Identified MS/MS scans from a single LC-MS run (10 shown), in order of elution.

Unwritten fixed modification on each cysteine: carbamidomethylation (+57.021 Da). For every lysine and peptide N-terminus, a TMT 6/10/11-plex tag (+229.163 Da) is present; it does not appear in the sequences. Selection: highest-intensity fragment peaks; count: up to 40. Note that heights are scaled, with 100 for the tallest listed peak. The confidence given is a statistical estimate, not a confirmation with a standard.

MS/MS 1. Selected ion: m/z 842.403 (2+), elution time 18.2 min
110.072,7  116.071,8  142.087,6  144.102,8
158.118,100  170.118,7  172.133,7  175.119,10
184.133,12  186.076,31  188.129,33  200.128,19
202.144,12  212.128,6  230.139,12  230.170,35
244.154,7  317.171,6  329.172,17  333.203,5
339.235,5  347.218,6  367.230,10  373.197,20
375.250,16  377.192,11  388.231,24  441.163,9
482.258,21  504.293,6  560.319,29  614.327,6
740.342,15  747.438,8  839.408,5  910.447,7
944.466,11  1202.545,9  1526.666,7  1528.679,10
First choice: HDEEVACPEGGVR (99%)
Calculated mass: 1682.7885 Da
Intensity explained: 28%
Cleavages seen: 8 of 12
Measured neutral mass: 1682.791 Da
Residues the ladder does not order: P8-E9, G10-V12
Fragment matches: Imm-H at 110.072, y1 at 175.119, cleaved tag at 230.170, a1 at 339.235, b1 at 367.230, y4 at 388.231, b2 at 482.258, y6 at 614.327, b4 at 740.342, b5 at 839.408, b6 at 910.447, y9 at 944.466, y11 at 1202.545

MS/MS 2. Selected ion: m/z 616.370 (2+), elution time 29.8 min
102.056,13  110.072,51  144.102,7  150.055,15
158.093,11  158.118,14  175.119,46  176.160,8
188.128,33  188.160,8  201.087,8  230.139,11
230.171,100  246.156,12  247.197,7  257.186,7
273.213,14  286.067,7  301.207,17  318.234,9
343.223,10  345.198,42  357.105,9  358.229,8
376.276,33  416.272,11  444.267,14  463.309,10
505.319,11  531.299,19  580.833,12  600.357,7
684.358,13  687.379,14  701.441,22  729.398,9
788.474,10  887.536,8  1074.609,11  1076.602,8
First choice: DVSPVEK (98%)
Calculated mass: 1230.7225 Da
Intensity explained: 42%
Cleavages seen: 5 of 6
Measured neutral mass: 1230.725 Da
Residues the ladder does not order: P4-V5
Fragment matches: Imm-E at 102.056, cleaved tag at 230.171, b1 at 345.198, y1 at 376.276, a2 at 416.272, b2 at 444.267, y2 at 505.319, b3 at 531.299, y4 at 701.441, y5 at 788.474, y6 at 887.536

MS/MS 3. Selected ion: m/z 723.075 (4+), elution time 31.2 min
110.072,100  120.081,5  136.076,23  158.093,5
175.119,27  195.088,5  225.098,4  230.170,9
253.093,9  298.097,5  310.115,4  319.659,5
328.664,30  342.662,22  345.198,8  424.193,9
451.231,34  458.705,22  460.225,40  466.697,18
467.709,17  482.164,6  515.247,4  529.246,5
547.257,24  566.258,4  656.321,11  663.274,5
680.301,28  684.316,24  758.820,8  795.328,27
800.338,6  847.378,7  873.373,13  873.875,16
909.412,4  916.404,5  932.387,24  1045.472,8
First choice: DDSHYSLCHGDTAGVIHDNDFER (99%)
Calculated mass: 2888.2623 Da
Intensity explained: 94%
Cleavages seen: 15 of 22
Measured neutral mass: 2888.271 Da
Residues the ladder does not order: L7-D11, T12-G14, F21-E22
Fragment matches: Imm-H at 110.072, Imm-F at 120.081, Imm-Y at 136.076, y1-NH3 at 158.093, y1 at 175.119, internal-HG at 195.088, internal-SH at 225.098, cleaved tag at 230.170, internal-HD at 253.093, internal-CH at 298.097, internal-HGD at 310.115, b4^2+ at 342.662, b1 at 345.198, b5^2+ at 424.193, y3 at 451.231, b6-H2O^2+ at 458.705, b2 at 460.225, y7^2+ at 466.697, b6^2+ at 467.709, internal-HDND at 482.164, b7-H2O^2+ at 515.247, b3-H2O at 529.246, b3 at 547.257, y4 at 566.258, a4 at 656.321, y5-NH3 at 663.274, y5 at 680.301, b4 at 684.316, b11^2+ at 758.820, y6 at 795.328, b12-H2O^2+ at 800.338, b5 at 847.378, b14^2+ at 873.373, b14^2+ isotope at 873.875, b6-H2O at 916.404, y7 at 932.387, y8 at 1045.472

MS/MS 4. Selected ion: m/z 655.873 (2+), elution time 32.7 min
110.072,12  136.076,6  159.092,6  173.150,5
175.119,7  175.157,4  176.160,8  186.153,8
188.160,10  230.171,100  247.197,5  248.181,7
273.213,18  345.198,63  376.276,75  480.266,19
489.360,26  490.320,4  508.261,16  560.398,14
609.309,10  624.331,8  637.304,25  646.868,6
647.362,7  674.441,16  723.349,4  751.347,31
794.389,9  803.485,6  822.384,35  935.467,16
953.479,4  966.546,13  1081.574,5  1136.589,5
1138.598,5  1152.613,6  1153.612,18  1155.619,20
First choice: DYENAIK (99%)
Calculated mass: 1309.7284 Da
Intensity explained: 75%
Cleavages seen: 6 of 6
Measured neutral mass: 1309.731 Da
Residues the ladder does not order: none
Fragment matches: Imm-Y at 136.076, cleaved tag at 230.171, b1 at 345.198, y1 at 376.276, a2 at 480.266, y2 at 489.360, b2 at 508.261, y3 at 560.398, a3 at 609.309, b3 at 637.304, p-H2O^2+ at 646.868, p-NH3^2+ at 647.362, y4 at 674.441, a4 at 723.349, b4 at 751.347, a5 at 794.389, y5 at 803.485, b5 at 822.384, b6 at 935.467, y6 at 966.546

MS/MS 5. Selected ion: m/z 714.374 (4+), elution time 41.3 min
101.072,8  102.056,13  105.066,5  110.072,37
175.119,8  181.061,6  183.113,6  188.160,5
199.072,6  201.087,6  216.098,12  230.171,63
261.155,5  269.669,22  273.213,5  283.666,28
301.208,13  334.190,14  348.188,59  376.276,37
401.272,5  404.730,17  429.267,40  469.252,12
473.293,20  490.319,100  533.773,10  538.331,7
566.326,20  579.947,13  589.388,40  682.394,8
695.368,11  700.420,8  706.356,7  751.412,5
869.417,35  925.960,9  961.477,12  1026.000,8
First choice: AQHELEEAEERADIAESQVNK (99%)
Calculated mass: 2853.4510 Da
Intensity explained: 87%
Cleavages seen: 14 of 20
Measured neutral mass: 2853.467 Da
Residues the ladder does not order: A8-D13, S17-Q18
Fragment matches: Imm-Q at 101.072, Imm-E at 102.056, Imm-H at 110.072, internal-EA at 201.087, internal-SQ at 216.098, cleaved tag at 230.171, a1 at 273.213, b3^2+ at 283.666, b1 at 301.208, b4^2+ at 348.188, y1 at 376.276, a2 at 401.272, b5^2+ at 404.730, b2 at 429.267, b6^2+ at 469.252, y2-NH3 at 473.293, y2 at 490.319, b7^2+ at 533.773, a3 at 538.331, b3 at 566.326, b13^3+ at 579.947, y3 at 589.388, b4 at 695.368, y4-NH3 at 700.420, b13^2+ at 869.417, b14^2+ at 925.960, b15^2+ at 961.477, b16^2+ at 1026.000

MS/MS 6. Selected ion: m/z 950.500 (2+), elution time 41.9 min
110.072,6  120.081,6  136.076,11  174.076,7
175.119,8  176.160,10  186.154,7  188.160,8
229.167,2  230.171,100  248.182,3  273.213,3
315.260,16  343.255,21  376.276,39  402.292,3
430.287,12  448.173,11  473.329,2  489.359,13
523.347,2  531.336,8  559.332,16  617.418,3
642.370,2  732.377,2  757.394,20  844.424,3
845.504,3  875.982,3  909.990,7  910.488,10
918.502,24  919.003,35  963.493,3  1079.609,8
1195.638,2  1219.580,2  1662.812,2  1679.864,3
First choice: LSEM[Oxidation]DSFNNQLK (99%)
Calculated mass: 1898.9814 Da
Intensity explained: 75%
Cleavages seen: 8 of 11
Measured neutral mass: 1898.985 Da
Residues the ladder does not order: M4-D5, S6-F7
Fragment matches: Imm-F at 120.081, cleaved tag at 230.171, a1 at 315.260, b1 at 343.255, y1 at 376.276, a2 at 402.292, b2 at 430.287, y2 at 489.359, a3 at 531.336, b3 at 559.332, y3 at 617.418, b4-CH4SO at 642.370, b5-CH4SO at 757.394, b6-CH4SO at 844.424, y5 at 845.504, p-CH4SO^2+ at 918.502, p-CH4SO^2+ isotope at 919.003, y7 at 1079.609, b9-CH4SO at 1219.580

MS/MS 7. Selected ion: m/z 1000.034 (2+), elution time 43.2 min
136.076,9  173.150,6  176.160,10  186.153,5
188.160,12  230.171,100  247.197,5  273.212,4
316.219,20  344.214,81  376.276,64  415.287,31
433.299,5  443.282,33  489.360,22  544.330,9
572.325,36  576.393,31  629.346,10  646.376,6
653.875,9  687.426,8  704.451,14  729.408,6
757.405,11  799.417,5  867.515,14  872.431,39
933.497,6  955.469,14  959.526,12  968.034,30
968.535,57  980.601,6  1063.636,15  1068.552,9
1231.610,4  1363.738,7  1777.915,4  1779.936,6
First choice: NVEGQDM[Oxidation]LYQSLK (99%)
Calculated mass: 1998.0498 Da
Intensity explained: 88%
Cleavages seen: 12 of 12
Measured neutral mass: 1998.053 Da
Residues the ladder does not order: none
Fragment matches: Imm-Y at 136.076, cleaved tag at 230.171, a1 at 316.219, b1 at 344.214, y1 at 376.276, a2 at 415.287, b2 at 443.282, y2 at 489.360, a3 at 544.330, b3 at 572.325, y3 at 576.393, b4 at 629.346, y4-NH3 at 687.426, y4 at 704.451, a5 at 729.408, b5 at 757.405, y5 at 867.515, b6 at 872.431, b7-CH4SO at 955.469, p-CH4SO^2+ at 968.034, p-CH4SO^2+ isotope at 968.535, y6 at 980.601, y7-CH4SO at 1063.636, b8-CH4SO at 1068.552, b9-CH4SO at 1231.610, y10-CH4SO at 1363.738

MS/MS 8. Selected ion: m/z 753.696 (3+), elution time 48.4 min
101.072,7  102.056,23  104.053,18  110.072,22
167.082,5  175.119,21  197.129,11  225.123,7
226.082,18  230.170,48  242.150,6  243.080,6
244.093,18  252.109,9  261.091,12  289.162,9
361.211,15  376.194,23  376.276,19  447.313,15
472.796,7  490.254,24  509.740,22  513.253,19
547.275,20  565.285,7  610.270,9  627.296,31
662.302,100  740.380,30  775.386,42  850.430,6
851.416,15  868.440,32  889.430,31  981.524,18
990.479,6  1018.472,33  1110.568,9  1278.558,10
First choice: MEGDLNEMEIQLNHSNR (99%)
Calculated mass: 2258.0623 Da
Intensity explained: 88%
Cleavages seen: 16 of 16
Measured neutral mass: 2258.066 Da
Residues the ladder does not order: none
Fragment matches: Imm-Q at 101.072, Imm-E at 102.056, Imm-M at 104.053, Imm-H at 110.072, y1 at 175.119, internal-NE-H2O at 226.082, cleaved tag at 230.170, internal-IQ at 242.150, internal-EM-H2O at 243.080, internal-NE at 244.093, internal-NH at 252.109, internal-EM at 261.091, y2 at 289.162, b1 at 361.211, y3 at 376.194, b2 at 490.254, y4 at 513.253, b3 at 547.275, y5-NH3 at 610.270, y5 at 627.296, b4 at 662.302, y6 at 740.380, b5 at 775.386, y7-H2O at 850.430, y7-NH3 at 851.416, y7 at 868.440, b6 at 889.430, y8 at 981.524, a7 at 990.479, b7 at 1018.472, y9 at 1110.568, b9 at 1278.558

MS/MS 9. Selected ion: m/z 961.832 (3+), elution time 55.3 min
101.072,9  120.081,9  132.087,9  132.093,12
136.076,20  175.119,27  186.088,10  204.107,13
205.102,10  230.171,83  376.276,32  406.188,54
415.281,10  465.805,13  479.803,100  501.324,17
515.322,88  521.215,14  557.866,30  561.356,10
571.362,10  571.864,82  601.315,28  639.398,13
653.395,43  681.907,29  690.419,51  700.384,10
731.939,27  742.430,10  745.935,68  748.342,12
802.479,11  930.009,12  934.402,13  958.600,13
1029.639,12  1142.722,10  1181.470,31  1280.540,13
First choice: EKLEALYGQLVSCGENLDACR (99%)
Calculated mass: 2882.4672 Da
Intensity explained: 71%
Cleavages seen: 14 of 20
Measured neutral mass: 2882.474 Da
Residues the ladder does not order: E1-L3, S12-C13, G14-E15, N16-L17, A19-C20
Fragment matches: Imm-Q at 101.072, Imm-Y at 136.076, y1 at 175.119, internal-GQ at 186.088, cleaved tag at 230.171, y3 at 406.188, b3^2+ at 415.281, b4^2+ at 479.803, b5^2+ at 515.322, y4 at 521.215, b6^2+ at 571.864, b7^2+ at 653.395, b8^2+ at 681.907, b9^2+ at 745.935, y6 at 748.342, b10^2+ at 802.479, y8 at 934.402, b4 at 958.600, b5 at 1029.639, b6 at 1142.722, y10 at 1181.470, y11 at 1280.540

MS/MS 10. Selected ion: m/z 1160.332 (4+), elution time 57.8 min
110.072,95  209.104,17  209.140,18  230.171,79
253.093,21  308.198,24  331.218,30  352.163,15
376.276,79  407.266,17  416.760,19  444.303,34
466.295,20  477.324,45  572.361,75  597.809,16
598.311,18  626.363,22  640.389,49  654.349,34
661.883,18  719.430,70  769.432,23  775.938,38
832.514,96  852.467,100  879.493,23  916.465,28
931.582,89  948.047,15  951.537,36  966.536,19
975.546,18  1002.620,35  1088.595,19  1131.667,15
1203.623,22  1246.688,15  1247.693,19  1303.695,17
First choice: TLQFIVAEDGSCGM[Oxidation]VYEHAAAEGPPIVALVDHVM[Oxidation]EYTK (90%)
Calculated mass: 4637.2898 Da
Intensity explained: 80%
Cleavages seen: 14 of 37
Measured neutral mass: 4637.299 Da
Residues the ladder does not order: G10-V33
Fragment matches: Imm-H at 110.072, internal-HA at 209.104, cleaved tag at 230.171, internal-DH at 253.093, internal-PPI at 308.198, b1 at 331.218, internal-VDH at 352.163, y1 at 376.276, internal-PPIV at 407.266, b2 at 444.303, y2 at 477.324, b3 at 572.361, y3 at 640.389, b4 at 719.430, y4 at 769.432, b5 at 832.514, y5-CH4SO at 852.467, y5 at 916.465, b6 at 931.582, y6-CH4SO at 951.537, b7 at 1002.620, y7-CH4SO at 1088.595, b8 at 1131.667, y8-CH4SO at 1203.623, b9 at 1246.688, b9 isotope at 1247.693

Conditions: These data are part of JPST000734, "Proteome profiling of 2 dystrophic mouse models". The sample derives from Mus musculus. Digestion of the proteins employed trypsin. Instrument and fragmentation method: Q Exactive, HCD.